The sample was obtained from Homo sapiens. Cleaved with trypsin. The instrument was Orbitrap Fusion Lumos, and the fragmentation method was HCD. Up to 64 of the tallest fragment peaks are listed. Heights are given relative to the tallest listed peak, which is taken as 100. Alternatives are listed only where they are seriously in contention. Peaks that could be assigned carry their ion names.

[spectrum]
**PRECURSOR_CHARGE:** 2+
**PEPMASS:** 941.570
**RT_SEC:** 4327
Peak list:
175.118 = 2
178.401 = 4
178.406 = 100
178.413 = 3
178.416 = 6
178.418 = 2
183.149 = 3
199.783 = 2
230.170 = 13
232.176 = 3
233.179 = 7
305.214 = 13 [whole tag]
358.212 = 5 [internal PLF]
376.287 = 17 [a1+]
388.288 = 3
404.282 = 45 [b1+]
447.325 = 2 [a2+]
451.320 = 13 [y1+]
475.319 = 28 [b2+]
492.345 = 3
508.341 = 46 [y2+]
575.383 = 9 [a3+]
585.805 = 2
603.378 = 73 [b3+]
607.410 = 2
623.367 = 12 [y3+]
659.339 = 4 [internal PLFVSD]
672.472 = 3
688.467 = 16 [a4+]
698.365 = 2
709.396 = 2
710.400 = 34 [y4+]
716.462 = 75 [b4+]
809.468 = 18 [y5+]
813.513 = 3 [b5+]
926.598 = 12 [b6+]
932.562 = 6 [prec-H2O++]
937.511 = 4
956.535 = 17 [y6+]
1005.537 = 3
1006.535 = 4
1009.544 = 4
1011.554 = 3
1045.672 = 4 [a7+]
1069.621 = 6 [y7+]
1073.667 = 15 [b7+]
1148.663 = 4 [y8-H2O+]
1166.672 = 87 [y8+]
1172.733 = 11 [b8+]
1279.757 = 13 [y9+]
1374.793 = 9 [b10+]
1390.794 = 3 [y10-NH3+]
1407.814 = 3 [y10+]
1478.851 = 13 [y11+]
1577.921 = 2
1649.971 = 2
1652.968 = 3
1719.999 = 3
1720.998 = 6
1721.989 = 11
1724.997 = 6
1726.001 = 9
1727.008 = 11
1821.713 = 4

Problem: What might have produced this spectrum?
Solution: [+304.2071]-VAQLPLFVSDGK[+304.2071] (99%)

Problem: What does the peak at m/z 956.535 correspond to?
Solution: The ion y6+ gives the peak at m/z 956.535; it corresponds to the last 6 residues (FVSDGK), charge 1+.

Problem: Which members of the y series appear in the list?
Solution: y1, y2, y3, y4, y5, y6, y7, y8, y9, y10 and y11.

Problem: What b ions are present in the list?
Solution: b1, b2, b3, b4, b5, b6, b7, b8 and b10.